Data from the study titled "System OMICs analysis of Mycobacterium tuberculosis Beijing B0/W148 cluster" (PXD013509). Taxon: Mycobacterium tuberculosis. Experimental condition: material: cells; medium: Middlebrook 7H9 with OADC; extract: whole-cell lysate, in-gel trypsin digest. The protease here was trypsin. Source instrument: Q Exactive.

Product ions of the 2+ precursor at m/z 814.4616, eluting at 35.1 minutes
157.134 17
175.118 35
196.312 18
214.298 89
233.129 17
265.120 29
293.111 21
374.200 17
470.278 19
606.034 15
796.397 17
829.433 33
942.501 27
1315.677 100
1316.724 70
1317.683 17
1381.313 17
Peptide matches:
- AIKPYLITSGNPPTR (fairly high)
Molecular formula: C74H122N20O21; Precursor mass error: -0.4 ppm; Bonds covered: 5 of 14; Stretches of unproven order: A1-K3, P4-L6, T8-N11, P12-T14
Fragment annotation: a2 = 157.13, y1 = 175.12, y4 = 470.28, y8 = 829.43, y9 = 942.50, y12 = 1315.68